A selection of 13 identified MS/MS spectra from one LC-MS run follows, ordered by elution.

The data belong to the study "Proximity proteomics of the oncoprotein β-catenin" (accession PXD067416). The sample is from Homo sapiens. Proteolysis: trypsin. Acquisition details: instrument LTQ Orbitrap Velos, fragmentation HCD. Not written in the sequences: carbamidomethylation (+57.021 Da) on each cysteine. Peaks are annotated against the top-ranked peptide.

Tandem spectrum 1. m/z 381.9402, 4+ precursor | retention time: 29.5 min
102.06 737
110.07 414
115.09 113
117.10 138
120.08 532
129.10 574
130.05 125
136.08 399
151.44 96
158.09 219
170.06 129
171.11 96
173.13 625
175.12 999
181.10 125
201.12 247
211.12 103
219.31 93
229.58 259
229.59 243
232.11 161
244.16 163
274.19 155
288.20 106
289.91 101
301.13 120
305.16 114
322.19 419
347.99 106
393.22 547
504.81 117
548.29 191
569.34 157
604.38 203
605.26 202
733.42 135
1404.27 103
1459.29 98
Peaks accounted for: 102.06 is imm E, 110.07 is imm H, 120.08 is imm F, 158.09 is y1-NH3, 175.12 is y1, 232.11 is a2, 305.16 is y2-NH3, 322.19 is y2, 393.22 is y3, 605.26 is b5
Hits:
  VCHAHPTLSEAFR - 0.85
Cleavages seen: 4 of 12

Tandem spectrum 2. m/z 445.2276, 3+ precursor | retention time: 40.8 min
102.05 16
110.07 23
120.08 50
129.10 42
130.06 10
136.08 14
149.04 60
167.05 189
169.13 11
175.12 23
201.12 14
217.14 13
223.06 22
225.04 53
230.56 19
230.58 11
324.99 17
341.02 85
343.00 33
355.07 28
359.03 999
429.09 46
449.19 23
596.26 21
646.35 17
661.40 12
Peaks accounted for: 102.05 is imm E, 120.08 is imm F, 175.12 is y1, 449.19 is y3, 596.26 is y4
Hits:
  NGPKVLEFNCR - 0.90
Cleavages seen: 3 of 10; Taxon: Homo sapiens

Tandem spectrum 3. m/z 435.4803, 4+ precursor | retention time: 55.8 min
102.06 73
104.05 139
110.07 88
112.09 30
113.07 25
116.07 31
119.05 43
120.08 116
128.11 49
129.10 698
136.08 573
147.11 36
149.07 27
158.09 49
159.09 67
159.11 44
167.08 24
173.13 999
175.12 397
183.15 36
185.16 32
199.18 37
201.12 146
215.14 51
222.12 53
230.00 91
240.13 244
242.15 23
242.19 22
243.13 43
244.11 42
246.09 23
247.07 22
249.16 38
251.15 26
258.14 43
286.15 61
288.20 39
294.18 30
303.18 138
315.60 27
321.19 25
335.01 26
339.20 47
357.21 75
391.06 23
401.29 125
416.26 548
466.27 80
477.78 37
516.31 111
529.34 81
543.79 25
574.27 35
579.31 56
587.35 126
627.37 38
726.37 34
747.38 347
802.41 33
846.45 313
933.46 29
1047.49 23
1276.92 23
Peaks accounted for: 102.06 is imm E, 104.05 is imm M, 112.09 is imm R-NH3, 136.08 is imm Y, 158.09 is y1-NH3, 175.12 is y1, 242.19 is b2, 286.15 is y2-NH3, 303.18 is y2, 416.26 is y3, 529.34 is y4, 802.41 is b7, 933.46 is b8, 1047.49 is b9
Hits:
  KIKEGMDMNYIIQR - 0.99
Cleavages seen: 8 of 13; Taxon: Homo sapiens
Further peaks fit a co-eluting peptide: SLEKVCADLIR/3 at m/z 435.24, with 201.12 is b2, 288.20 is y2, 401.29 is y3, 516.31 is y4, 587.35 is y5, 747.38 is y6, 846.45 is y7

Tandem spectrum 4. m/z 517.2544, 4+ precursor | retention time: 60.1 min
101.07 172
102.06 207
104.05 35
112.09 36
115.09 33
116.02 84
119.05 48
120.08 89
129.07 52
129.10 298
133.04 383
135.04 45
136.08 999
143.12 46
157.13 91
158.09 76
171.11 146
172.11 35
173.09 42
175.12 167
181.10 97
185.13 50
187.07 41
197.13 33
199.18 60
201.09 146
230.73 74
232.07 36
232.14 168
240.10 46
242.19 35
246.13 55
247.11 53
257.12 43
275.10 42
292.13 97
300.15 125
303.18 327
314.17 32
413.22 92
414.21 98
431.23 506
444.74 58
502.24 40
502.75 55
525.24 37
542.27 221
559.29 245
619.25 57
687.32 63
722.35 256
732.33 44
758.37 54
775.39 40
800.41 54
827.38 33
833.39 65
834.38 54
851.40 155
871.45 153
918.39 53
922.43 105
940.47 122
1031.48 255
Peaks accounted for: 101.07 is imm Q, 102.06 is imm E, 112.09 is imm R-NH3, 129.07 is internal AG, 133.04 is imm C(cam), 136.08 is imm Y, 143.12 is a2, 157.13 is internal IA-CO, 158.09 is y1-NH3, 171.11 is b2, 173.09 is internal AE-CO, 175.12 is y1, 185.13 is internal IA, 187.07 is internal GE, 201.09 is internal AE, 232.07 is internal AC, 232.14 is y2, 242.19 is internal LK, 257.12 is internal QQ, 292.13 is internal YQ, 300.15 is b3, 303.18 is y3, 314.17 is internal IAE, 413.22 is y4-H2O, 414.21 is y4-NH3, 431.23 is y4, 542.27 is y5-NH3, 559.29 is y5, 722.35 is y6, 800.41 is b8, 827.38 is y15^2, 833.39 is y7-H2O, 851.40 is y7, 871.45 is b9, 922.43 is y8, 1031.48 is b10
Hits:
  IGELKSGDACIAEYQQAGR - 0.99
Cleavages seen: 14 of 18; Taxon: Escherichia coli

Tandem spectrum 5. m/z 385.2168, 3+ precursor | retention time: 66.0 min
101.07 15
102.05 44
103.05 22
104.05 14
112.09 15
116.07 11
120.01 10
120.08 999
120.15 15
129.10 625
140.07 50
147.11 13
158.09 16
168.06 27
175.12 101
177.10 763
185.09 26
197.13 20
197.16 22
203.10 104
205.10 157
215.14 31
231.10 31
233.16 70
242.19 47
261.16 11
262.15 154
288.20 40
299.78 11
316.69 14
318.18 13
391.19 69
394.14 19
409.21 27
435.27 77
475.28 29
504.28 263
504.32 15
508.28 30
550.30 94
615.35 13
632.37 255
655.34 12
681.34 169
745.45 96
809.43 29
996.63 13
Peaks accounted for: 102.05 is imm E, 112.09 is imm R-NH3, 120.08 is imm F, 158.09 is y1-NH3, 175.12 is y1, 177.10 is a2, 205.10 is b2, 233.16 is internal FI-CO, 242.19 is internal IK, 261.16 is internal FI, 262.15 is y2, 316.69 is y5^2, 318.18 is internal GFI, 391.19 is y3, 475.28 is y8^2, 504.28 is y4, 615.35 is y5-NH3, 632.37 is y5, 745.45 is y6
Hits:
  GFGFIKLESR - 0.99
Cleavages seen: 7 of 9; Taxon: Homo sapiens

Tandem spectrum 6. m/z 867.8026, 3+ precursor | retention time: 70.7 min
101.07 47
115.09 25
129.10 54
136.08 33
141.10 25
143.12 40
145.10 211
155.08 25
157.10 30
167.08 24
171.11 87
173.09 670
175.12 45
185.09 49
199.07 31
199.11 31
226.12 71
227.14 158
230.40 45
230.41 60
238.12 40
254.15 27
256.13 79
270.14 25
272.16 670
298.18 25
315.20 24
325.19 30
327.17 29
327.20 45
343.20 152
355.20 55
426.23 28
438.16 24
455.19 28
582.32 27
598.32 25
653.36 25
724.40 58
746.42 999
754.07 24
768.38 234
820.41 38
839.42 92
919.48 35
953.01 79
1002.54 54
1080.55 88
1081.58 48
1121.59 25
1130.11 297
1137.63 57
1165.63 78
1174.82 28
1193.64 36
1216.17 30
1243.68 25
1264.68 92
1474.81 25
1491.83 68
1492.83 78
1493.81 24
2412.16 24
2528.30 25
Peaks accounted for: 143.12 is internal AV-CO, 145.10 is a2, 155.08 is b2-H2O, 157.10 is internal PS-CO, 167.08 is internal PS-H2O, 171.11 is internal AV, 173.09 is b2, 175.12 is y1, 185.09 is internal PS, 199.11 is internal TP, 238.12 is internal APS-H2O, 254.15 is b3-H2O, 256.13 is internal APS, 270.14 is internal PTA, 272.16 is b3, 315.20 is a4, 325.19 is b4-H2O, 327.17 is internal APSA, 327.20 is internal VNL, 343.20 is b4, 355.20 is internal VAPS, 582.32 is internal PSAVNL, 598.32 is b7, 746.42 is y15^2, 953.01 is y19^2, 1002.54 is y20^2, 1081.58 is y22^2, 1121.59 is y23-NH3^2, 1130.11 is y23^2, 1137.63 is y12, 1165.63 is y24^2, 1474.81 is y15-NH3, 1491.83 is y15, 1492.83 is y15 M+1
Hits:
  TAVAPSAVNLADPRTPTAPAVNLAGAR - 0.90
Cleavages seen: 9 of 26; Taxon: Homo sapiens

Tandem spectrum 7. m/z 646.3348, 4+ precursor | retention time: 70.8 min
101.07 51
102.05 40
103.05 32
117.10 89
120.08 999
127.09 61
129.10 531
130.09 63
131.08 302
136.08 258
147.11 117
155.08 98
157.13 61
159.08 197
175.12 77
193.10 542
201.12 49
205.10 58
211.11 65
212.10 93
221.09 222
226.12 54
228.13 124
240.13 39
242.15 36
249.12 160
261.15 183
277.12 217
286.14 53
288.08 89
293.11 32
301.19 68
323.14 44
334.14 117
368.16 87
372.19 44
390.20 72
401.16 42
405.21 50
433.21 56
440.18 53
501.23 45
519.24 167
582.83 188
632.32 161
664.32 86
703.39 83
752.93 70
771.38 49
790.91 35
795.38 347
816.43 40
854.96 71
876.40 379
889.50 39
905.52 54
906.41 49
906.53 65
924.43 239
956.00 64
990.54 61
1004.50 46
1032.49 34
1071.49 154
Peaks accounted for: 102.05 is imm E, 120.08 is imm F, 131.08 is a2, 159.08 is b2, 175.12 is y1, 242.15 is internal ALG, 286.14 is internal LGD, 288.08 is internal GDD, 401.16 is internal LGDD, 405.21 is y3, 664.32 is y6, 816.43 is y14-H2O^2, 876.40 is y8, 956.00 is y16^2, 1004.50 is y9
Hits:
  SALGDDINFEKIFKKPDSTATER - 0.90
Cleavages seen: 7 of 22; Taxon: Homo sapiens

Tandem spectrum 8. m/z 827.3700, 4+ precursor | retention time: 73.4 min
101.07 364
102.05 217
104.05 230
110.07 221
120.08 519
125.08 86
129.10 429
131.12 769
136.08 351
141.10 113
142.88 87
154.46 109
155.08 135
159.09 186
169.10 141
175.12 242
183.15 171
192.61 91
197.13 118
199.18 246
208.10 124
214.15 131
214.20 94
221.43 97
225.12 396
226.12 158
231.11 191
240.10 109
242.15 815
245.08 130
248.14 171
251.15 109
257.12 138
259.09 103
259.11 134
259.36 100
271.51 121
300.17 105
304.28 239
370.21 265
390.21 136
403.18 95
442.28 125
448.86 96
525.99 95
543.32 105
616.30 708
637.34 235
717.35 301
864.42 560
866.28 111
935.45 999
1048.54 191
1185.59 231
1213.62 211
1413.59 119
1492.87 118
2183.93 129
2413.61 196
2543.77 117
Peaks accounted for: 101.07 is imm Q, 102.05 is imm E, 110.07 is imm H, 120.08 is imm F, 159.09 is imm W, 175.12 is y1, 214.15 is a2, 225.12 is b2-NH3, 242.15 is b2, 245.08 is internal DE, 251.15 is internal HI, 257.12 is internal QQ, 259.09 is internal EE, 300.17 is internal IW, 370.21 is b3, 390.21 is y3, 616.30 is y5, 717.35 is y6, 864.42 is y7, 935.45 is y8, 1048.54 is y9, 1185.59 is y10
Hits:
  IQQFDDGGSDEEDIWEEKHIAFTPESQR - 0.90
Cleavages seen: 10 of 27; Taxon: Homo sapiens

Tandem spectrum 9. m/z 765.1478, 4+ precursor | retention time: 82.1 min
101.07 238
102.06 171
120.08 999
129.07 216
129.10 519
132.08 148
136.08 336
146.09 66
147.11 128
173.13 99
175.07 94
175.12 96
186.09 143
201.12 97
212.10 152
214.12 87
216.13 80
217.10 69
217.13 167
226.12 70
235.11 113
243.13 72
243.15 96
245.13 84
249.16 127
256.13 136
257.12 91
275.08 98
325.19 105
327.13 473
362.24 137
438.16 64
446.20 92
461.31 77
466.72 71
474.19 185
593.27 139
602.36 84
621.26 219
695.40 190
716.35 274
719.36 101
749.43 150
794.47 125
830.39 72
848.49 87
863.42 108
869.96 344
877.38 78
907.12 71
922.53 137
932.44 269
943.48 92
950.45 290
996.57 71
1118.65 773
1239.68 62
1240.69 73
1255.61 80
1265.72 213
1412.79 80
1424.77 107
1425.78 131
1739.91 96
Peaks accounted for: 101.07 is imm Q, 102.06 is imm E, 120.08 is imm F, 129.07 is internal AG, 129.10 is y1-H2O, 147.11 is y1, 173.13 is internal SL-CO, 186.09 is internal GQ, 201.12 is internal SL, 212.10 is internal PN, 216.13 is internal KS, 217.10 is internal FS-H2O, 217.13 is internal FP-CO, 226.12 is b2-NH3, 235.11 is internal FS, 243.13 is internal LE, 243.15 is b2, 245.13 is internal FP, 257.12 is internal AGQ, 325.19 is internal PVQ, 327.13 is internal PND, 362.24 is y3, 461.31 is y4, 466.72 is b9-H2O^2, 474.19 is internal PNDF, 621.26 is internal PNDFF, 695.40 is y6, 716.35 is b7, 794.47 is y7, 863.42 is b8, 869.96 is y15^2, 922.53 is y8, 932.44 is b9-H2O, 950.45 is b9, 1118.65 is y10, 1265.72 is y11, 1412.79 is y12
Hits:
  NKSGSLEFSIAGQPNDFFPVQVSFVSKK - 0.99
Cleavages seen: 14 of 27; Taxon: Homo sapiens
Further peaks fit a co-eluting peptide: SSVNCPFSSQDMKYPSPFFVFGEKIR/4 at m/z 764.37, with 175.07 is b2, 175.12 is y1, 602.36 is y5, 749.43 is y6, 848.49 is y7, 1239.68 is y10

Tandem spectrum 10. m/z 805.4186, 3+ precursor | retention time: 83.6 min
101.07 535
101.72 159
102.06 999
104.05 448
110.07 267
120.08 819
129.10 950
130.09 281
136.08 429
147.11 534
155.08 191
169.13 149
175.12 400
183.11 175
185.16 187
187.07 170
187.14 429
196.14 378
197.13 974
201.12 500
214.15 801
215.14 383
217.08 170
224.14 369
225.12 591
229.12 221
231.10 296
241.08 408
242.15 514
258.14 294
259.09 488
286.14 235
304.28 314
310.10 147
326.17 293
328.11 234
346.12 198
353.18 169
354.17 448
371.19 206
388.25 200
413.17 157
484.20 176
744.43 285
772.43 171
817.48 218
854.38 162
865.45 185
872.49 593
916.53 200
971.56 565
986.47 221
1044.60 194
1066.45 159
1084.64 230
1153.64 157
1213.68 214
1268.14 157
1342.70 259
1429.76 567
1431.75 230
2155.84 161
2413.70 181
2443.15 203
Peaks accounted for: 101.07 is a1, 102.06 is imm E, 129.10 is y1-H2O, 130.09 is y1-NH3, 147.11 is y1, 214.15 is a2, 224.14 is b2-H2O, 225.12 is b2-NH3, 242.15 is b2, 258.14 is y2-H2O, 286.14 is internal VDA, 328.11 is internal EES-H2O, 346.12 is internal EES, 353.18 is b3-H2O, 354.17 is b3-NH3, 371.19 is b3, 744.43 is y6, 854.38 is b8-H2O, 872.49 is y7, 971.56 is y8, 1084.64 is y9, 1213.68 is y10, 1429.76 is y12
Hits:
  QLEESVDALSEELVQLRAQEK - 0.90
Cleavages seen: 9 of 20; Taxon: Homo sapiens

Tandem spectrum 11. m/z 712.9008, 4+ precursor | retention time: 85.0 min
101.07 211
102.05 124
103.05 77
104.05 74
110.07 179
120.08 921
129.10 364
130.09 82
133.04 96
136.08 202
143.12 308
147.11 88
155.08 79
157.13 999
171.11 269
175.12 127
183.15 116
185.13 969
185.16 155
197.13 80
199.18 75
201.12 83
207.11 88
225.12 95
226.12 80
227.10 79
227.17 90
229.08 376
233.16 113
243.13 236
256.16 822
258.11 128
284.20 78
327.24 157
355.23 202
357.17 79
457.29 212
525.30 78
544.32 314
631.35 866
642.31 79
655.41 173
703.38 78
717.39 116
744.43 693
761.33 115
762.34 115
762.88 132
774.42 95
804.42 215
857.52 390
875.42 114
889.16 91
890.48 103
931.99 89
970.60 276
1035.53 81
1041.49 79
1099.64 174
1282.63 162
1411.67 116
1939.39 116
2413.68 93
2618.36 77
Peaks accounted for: 102.05 is imm E, 129.10 is y1-H2O, 130.09 is y1-NH3, 143.12 is internal AV-CO, 147.11 is y1, 157.13 is a2, 171.11 is internal AV, 185.13 is b2, 199.18 is internal LL-CO, 201.12 is internal LS, 225.12 is internal LE-H2O, 227.10 is internal PE, 227.17 is internal LL, 243.13 is internal LE, 256.16 is b3, 284.20 is internal LAV, 327.24 is a4, 355.23 is b4, 457.29 is y4, 544.32 is y5, 631.35 is y6, 744.43 is y7, 857.52 is y8, 970.60 is y9, 1099.64 is y10
Hits:
  ALAVLGEEGTRPEALELELLLSSGRPK - 0.90
Cleavages seen: 11 of 26; Taxon: Homo sapiens

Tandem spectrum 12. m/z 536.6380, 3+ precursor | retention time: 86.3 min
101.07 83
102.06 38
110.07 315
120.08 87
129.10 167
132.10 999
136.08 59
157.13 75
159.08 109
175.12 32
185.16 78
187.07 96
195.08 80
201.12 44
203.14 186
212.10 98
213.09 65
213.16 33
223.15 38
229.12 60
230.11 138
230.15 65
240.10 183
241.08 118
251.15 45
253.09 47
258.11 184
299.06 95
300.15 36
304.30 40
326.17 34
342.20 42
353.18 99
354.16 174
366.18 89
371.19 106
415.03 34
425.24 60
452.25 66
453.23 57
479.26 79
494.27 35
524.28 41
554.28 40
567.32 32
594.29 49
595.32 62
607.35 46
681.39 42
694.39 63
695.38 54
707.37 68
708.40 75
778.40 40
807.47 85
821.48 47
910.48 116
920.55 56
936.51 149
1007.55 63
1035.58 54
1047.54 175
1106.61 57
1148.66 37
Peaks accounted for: 101.07 is a1, 102.06 is imm E, 110.07 is imm H, 132.10 is y1, 159.08 is internal DA-CO, 185.16 is internal LV-CO, 187.07 is internal DA, 201.12 is internal VT, 203.14 is y2, 213.16 is internal LV, 223.15 is internal HI-CO, 229.12 is internal ID, 230.11 is a2, 230.15 is internal TK, 240.10 is b2-H2O, 241.08 is b2-NH3, 251.15 is internal HI, 253.09 is internal DH, 258.11 is b2, 300.15 is y3-H2O, 342.20 is internal ELV, 353.18 is b3-H2O, 354.16 is b3-NH3, 366.18 is internal IDH, 371.19 is b3, 452.25 is b4-H2O, 453.23 is b4-NH3, 479.26 is internal IDHI, 494.27 is internal KIDH, 524.28 is b9-NH3^2, 554.28 is b5-NH3, 681.39 is y6, 694.39 is b12-H2O^2, 778.40 is y7-H2O, 910.48 is b8-NH3, 1047.54 is b9-NH3
Hits:
  QELVTKIDHILDAL - 0.90
Cleavages seen: 5 of 13; Taxon: Homo sapiens

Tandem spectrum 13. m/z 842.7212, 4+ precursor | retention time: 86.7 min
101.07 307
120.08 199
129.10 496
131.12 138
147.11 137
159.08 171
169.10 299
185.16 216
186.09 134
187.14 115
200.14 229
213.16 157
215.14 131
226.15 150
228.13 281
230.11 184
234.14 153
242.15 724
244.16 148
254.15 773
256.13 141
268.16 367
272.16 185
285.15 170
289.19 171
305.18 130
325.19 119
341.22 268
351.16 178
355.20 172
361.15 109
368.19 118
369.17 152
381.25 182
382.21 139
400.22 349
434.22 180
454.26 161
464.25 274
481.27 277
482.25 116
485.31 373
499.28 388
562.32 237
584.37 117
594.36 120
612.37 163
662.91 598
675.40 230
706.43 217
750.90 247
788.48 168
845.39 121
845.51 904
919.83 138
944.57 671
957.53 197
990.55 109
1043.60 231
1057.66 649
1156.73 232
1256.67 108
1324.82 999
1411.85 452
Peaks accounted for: 101.07 is imm Q, 129.10 is y1-H2O, 147.11 is y1, 159.08 is b2, 169.10 is internal PA, 185.16 is internal VI-CO, 186.09 is internal QG, 187.14 is internal TI-CO, 200.14 is internal QV-CO, 213.16 is internal VI, 215.14 is internal TI, 228.13 is internal QV, 230.11 is internal TQ, 234.14 is y2, 242.15 is internal IQ, 244.16 is a3, 254.15 is b3-H2O, 256.13 is internal SPA, 268.16 is internal PAV, 272.16 is b3, 305.18 is y3, 341.22 is internal IQV, 355.20 is internal SPAV, 361.15 is internal CLS, 381.25 is internal PAVI, 382.21 is b4-H2O, 400.22 is b4, 434.22 is y4, 481.27 is b5-H2O, 482.25 is b5-NH3, 499.28 is b5, 562.32 is y5, 584.37 is a6, 594.36 is b6-H2O, 612.37 is b6, 662.91 is y13^2, 675.40 is y6, 706.43 is y14^2, 788.48 is y7, 845.51 is y8, 944.57 is y9, 1057.66 is y10, 1156.73 is y11, 1324.82 is y13, 1411.85 is y14
Hits:
  GTIQVITQGTSLKNAGNCLSPAVIVGLLKEASK - 0.99
Cleavages seen: 18 of 32; Taxon: Homo sapiens